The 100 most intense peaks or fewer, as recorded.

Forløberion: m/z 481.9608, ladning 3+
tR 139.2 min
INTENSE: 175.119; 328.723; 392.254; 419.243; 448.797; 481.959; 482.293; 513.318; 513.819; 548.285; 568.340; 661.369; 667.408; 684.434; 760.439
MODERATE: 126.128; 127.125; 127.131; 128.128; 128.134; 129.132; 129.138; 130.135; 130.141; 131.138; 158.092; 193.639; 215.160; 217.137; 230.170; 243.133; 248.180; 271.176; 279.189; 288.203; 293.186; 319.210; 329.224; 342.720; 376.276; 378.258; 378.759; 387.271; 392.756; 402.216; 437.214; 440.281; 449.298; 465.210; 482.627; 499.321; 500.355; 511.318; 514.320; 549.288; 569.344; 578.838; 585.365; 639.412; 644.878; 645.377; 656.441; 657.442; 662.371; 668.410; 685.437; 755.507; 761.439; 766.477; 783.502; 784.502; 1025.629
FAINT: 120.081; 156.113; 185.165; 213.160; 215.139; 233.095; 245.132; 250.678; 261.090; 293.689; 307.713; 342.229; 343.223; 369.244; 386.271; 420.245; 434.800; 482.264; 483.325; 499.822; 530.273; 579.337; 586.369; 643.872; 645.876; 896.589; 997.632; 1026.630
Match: [TMT6plex]-RAAGVVLEMIR
Conf.: 99%
Modified residues: a TMT 6/10/11-plex tag on the N-terminus
Precursor mass error: +0.8 ppm
Backbone bonds with an ion: 8 of 10
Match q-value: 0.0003
Taxon: Homo sapiens
Measured neutral mass: 1442.861 Da
Order taken from the database: A2-G4
Assignments: 175.119 y1; 288.203 y2; 419.243 y3; 548.285 y4; 661.369 y5; 760.439 y6; 386.271 b1; 193.639 b1^2; 585.365 b4; 293.186 b4^2; 684.434 b5; 342.720 b5^2; 783.502 b6; 392.254 b6^2; 896.589 b7; 448.797 b7^2; 1025.629 b8; 513.318 b8^2; 578.838 b9^2; 158.092 y1-NH3; 271.176 y2-NH3; 402.216 y3-NH3; 530.273 y4-H2O; 440.281 b2-NH3; 511.318 b3-NH3; 568.340 b4-NH3; 667.408 b5-NH3; 766.477 b6-NH3; 656.441 a5; 755.507 a6; 997.632 a8; 481.959 parent^3; 185.165 int VL-CO; 213.160 int VL; 215.139 int LE-CO; 217.137 int MI-CO; 233.095 int EM-CO; 243.133 int LE; 245.132 int MI; 261.090 int EM; 230.170 tag ion; 126.128 reporter ion; 127.125 reporter ion; 127.131 reporter ion; 128.128 reporter ion; 128.134 reporter ion; 129.132 reporter ion; 129.138 reporter ion; 130.135 reporter ion; 130.141 reporter ion; 131.138 reporter ion; 293.689 b4^2 M+1; 343.223 b5^2 M+1; 392.756 b6^2 M+1; 420.245 y3 M+1; 449.298 b7^2 M+1; 482.293 parent^3 M+1; 482.627 parent^3 M+2; 513.819 b8^2 M+1; 514.320 b8^2 M+2; 549.288 y4 M+1; 569.344 b4-NH3 M+1; 579.337 b9^2 M+1; 586.369 b4 M+1; 657.442 a5 M+1; 662.371 y5 M+1; 668.410 b5-NH3 M+1; 685.437 b5 M+1; 761.439 y6 M+1; 784.502 b6 M+1; 1026.630 b8 M+1

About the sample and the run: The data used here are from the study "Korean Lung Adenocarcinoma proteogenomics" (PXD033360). Sample: Homo sapiens. Peptides were generated by digestion with trypsin. Note that the data were acquired on Q Exactive with HCD fragmentation.